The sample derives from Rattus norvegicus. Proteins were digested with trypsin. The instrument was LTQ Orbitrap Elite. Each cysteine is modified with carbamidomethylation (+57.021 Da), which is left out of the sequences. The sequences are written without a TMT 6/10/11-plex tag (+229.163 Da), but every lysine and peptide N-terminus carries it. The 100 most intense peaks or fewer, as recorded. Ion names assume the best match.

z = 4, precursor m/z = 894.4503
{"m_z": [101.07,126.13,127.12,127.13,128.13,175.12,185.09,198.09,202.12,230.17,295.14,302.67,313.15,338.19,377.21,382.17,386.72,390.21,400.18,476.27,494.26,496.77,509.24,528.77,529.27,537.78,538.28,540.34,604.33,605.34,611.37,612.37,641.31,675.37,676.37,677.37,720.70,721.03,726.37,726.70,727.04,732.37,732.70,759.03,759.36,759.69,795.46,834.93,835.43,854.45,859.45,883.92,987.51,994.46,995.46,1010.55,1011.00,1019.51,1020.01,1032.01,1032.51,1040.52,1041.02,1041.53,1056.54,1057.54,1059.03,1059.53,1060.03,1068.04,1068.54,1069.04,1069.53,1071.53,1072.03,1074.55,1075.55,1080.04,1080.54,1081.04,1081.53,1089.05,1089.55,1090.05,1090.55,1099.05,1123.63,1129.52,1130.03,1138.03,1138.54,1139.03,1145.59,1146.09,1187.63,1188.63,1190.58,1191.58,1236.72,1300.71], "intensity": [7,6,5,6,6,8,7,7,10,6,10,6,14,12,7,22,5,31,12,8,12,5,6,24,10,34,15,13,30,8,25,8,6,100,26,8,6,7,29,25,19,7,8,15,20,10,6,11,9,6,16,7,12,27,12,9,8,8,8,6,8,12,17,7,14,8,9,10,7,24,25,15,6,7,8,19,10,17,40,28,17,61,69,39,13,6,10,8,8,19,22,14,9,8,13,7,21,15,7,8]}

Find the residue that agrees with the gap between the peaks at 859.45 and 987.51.
The gap comes to 128.06. The residue that fits is glutamine (Q), residue mass 128.06.

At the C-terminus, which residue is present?
Arginine, written R.

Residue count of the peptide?
Peptide length = 30 residues.

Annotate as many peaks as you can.
175.12  y1
390.21  y3
994.46  y9
1190.58  y11
883.92  y15++
1138.03  y20++
759.03  y20+++
377.21  b1
476.27  b2
604.33  b3
675.37  b4
859.45  b6
987.51  b7
1074.55  b8
1187.63  b9
1300.71  b10
834.93  y15-H3PO4++
1040.52  y19-H3PO4++
1089.05  y20-H3PO4++
1129.52  y20-NH3++
1145.59  y21-H3PO4++
540.34  b3-CH4SO
611.37  b4-CH4SO
795.46  b6-CH4SO
1010.55  b8-CH4SO
1056.54  b8-H2O
1123.63  b9-CH4SO
1236.72  b10-CH4SO
185.09  int(PS)
295.14  int(PSQ-H2O)
313.15  int(PSQ)
400.18  int(PSQS)
509.24  int(PPAQD)
101.07  Q immonium
230.17  intact tag
126.13  tag reporter
127.12  tag reporter
127.13  tag reporter
128.13  tag reporter
605.34  b3 M+1
612.37  b4-CH4SO M+1
676.37  b4 M+1
677.37  b4 M+2
759.36  y20+++ M+1
759.69  y20+++ M+2
835.43  y15-H3PO4++ M+1
995.46  y9 M+1
1041.02  y19-H3PO4++ M+1
1041.53  y19-H3PO4++ M+2
1057.54  b8-H2O M+1
1075.55  b8 M+1
1089.55  y20-H3PO4++ M+1
1090.05  y20-H3PO4++ M+2
1090.55  y20-H3PO4++ M+3
1130.03  y20-NH3++ M+1
1138.54  y20++ M+1
1139.03  y20++ M+2
1146.09  y21-H3PO4++ M+1
1188.63  b9 M+1
1191.58  y11 M+1

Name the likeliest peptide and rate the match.
M[Oxidation]VQAPSQSLLPPAQDRPRS[Phospho]PVPSAFSDQSR [firm]

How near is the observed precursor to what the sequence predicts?
Calculated m/z: 894.4473; error: +3.3 ppm.

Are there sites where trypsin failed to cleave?
Missed after R18; count 1.

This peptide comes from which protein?
Serine/arginine repetitive matrix 2 (Srrm2, A0A8I6A2Y2), residues 2389 to 2418 (other genes whose proteins hold it: 1).